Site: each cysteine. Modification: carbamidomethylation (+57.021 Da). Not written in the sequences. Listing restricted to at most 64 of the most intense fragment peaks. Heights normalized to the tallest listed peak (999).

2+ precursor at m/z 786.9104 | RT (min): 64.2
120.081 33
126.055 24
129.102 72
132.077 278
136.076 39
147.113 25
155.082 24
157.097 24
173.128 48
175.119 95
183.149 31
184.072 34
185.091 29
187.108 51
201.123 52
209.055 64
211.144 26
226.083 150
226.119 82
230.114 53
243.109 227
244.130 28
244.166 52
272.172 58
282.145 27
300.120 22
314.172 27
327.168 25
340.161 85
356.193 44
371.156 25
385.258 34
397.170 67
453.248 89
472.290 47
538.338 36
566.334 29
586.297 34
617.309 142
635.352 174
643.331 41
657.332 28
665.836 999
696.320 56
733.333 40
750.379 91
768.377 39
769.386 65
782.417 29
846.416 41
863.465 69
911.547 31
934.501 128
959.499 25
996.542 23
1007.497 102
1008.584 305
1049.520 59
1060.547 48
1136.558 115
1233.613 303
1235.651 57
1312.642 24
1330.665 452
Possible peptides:
* SISPQTLIM(ox)GQEPR - strong
PTMs: oxidation on M9 | Formula: C66H113N19O23S | Mass error: +5.4 ppm | Share of listed intensity explained: 9% | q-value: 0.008 | Protein match: Multicatalytic endopeptidase (RPN11, A0ABP0BDY6) | Order not shown by the fragments: S1-I2, P4-Q5, G10-E12
Ion assignments:
120.081 33 unassigned
126.055 24 unassigned
129.102 72 unassigned
132.077 278 unassigned
136.076 39 unassigned
147.113 25 unassigned
155.082 24 unassigned
157.097 24 unassigned
173.128 48 a2
175.119 95 y1
183.149 31 unassigned
184.072 34 unassigned
185.091 29 unassigned
187.108 51 unassigned
201.123 52 b2
209.055 64 unassigned
211.144 26 unassigned
226.083 150 unassigned
226.119 82 unassigned
230.114 53 unassigned
243.109 227 unassigned
244.130 28 unassigned
244.166 52 unassigned
272.172 58 y2
282.145 27 unassigned
300.120 22 unassigned
314.172 27 unassigned
327.168 25 unassigned
340.161 85 unassigned
356.193 44 unassigned
371.156 25 unassigned
385.258 34 unassigned
397.170 67 unassigned
453.248 89 unassigned
472.290 47 unassigned
538.338 36 unassigned
566.334 29 unassigned
586.297 34 y5
617.309 142 unassigned
635.352 174 unassigned
643.331 41 y11^2
657.332 28 unassigned
665.836 999 unassigned
696.320 56 unassigned
733.333 40 y6
750.379 91 unassigned
768.377 39 unassigned
769.386 65 unassigned
782.417 29 y7-CH4SO
846.416 41 y7
863.465 69 unassigned
911.547 31 unassigned
934.501 128 unassigned
959.499 25 y8
996.542 23 y9-CH4SO
1007.497 102 unassigned
1008.584 305 unassigned
1049.520 59 unassigned
1060.547 48 y9
1136.558 115 unassigned
1233.613 303 unassigned
1235.651 57 unassigned
1312.642 24 unassigned
1330.665 452 unassigned

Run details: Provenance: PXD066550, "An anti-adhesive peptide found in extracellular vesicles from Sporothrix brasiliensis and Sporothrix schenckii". The sample is from Sporothrix sp. Extracellular vesicles were isolated from two sporotrichosis agents, Sporothrix brasiliensis and Sporothrix schenckii, grown on solid medium, and their protein cargo was characterised by label-free proteomics to find shared and species-specific components. Three biological replicates per species were run, mostly in technical duplicate. EVs lyophilized, bead-lysed in 8 M urea, reduced (DTT), alkylated (iodoacetamide), trypsin-digested, stage-tip desalted; nanoLC C18 90-min gradient on Orbitrap Exploris 480, DDA with HCD. The protease used was trypsin. Peptides were fragmented with HCD and the spectra were recorded on Orbitrap Exploris 480.